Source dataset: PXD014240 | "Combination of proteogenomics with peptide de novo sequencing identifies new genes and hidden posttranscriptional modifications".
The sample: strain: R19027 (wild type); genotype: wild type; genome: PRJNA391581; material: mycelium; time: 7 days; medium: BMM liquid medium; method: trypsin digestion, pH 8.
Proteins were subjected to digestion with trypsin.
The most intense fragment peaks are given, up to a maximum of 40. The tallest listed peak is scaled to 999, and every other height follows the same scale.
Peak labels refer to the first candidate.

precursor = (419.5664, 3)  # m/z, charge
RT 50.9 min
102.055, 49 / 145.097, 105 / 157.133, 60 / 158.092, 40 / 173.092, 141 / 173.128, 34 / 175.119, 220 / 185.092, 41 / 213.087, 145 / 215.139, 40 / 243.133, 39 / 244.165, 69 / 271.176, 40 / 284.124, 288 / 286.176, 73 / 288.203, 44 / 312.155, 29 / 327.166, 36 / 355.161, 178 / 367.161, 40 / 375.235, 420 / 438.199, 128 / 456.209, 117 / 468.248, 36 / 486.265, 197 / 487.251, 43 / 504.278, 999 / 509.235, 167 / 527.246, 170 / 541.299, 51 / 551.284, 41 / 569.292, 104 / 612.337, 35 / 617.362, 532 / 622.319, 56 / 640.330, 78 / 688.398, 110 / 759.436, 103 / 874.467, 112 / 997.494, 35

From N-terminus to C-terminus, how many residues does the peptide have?
It has 12 residues.

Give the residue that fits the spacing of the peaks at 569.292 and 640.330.
They sit 71.038 apart, and that matches alanine (A) (residue mass 71.037).

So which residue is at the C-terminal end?
It is arginine (R).

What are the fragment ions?
175.12 y(1) | 288.20 y(2) | 375.24 y(3) | 504.28 y(4) | 617.36 y(5) | 688.40 y(6) | 759.44 y(7) | 874.47 y(8) | 486.27 y(9)(2+) | 173.09 b(2) | 286.18 b(3) | 569.29 b(6) | 640.33 b(7) | 158.09 y(1)-NH3 | 271.18 y(2)-NH3 | 487.25 y(4)-NH3 | 551.28 b(6)-H2O | 622.32 b(7)-H2O | 145.10 a(2) | 541.30 a(6) | 612.34 a(7) | 185.09 int. PD-CO | 213.09 int. PD | 215.14 int. IE-CO | 243.13 int. IE | 284.12 int. PDA | 355.16 int. PDAA | 468.25 int. PDAAI | 102.06 immonium E

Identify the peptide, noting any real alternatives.
1) TAIPDAAIESIR: near certain